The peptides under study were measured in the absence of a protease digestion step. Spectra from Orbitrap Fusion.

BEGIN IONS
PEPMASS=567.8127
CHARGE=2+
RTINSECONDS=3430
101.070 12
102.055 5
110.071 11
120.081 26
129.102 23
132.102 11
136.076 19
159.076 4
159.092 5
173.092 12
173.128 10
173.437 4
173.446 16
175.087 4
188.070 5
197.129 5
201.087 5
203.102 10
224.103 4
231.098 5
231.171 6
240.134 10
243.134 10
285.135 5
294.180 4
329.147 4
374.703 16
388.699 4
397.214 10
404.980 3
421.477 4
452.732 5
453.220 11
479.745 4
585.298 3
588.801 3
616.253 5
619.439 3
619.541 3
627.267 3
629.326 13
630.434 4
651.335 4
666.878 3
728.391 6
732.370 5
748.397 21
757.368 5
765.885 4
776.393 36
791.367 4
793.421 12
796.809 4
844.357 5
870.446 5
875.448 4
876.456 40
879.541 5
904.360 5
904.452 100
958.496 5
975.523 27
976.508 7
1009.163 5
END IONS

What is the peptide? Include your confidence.
1) LERETFQVL [98%]

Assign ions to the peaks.
101.07	imm(Q)
102.06	imm(E)
120.08	imm(F)
132.10	y1
231.17	y2
243.13	b2
388.70	b6++
452.73	b7++
629.33	b5
748.40	a6
776.39	b6
876.46	a7
904.45	b7

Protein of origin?
Transcription elongation factor SPT5 (SUPT5H, O00267), residues 553 to 561.

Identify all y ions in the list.
y1 and y2.

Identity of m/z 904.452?
Ion b7 is the peak at m/z 904.452: the first 7 residues (LERETFQ), charge 1+.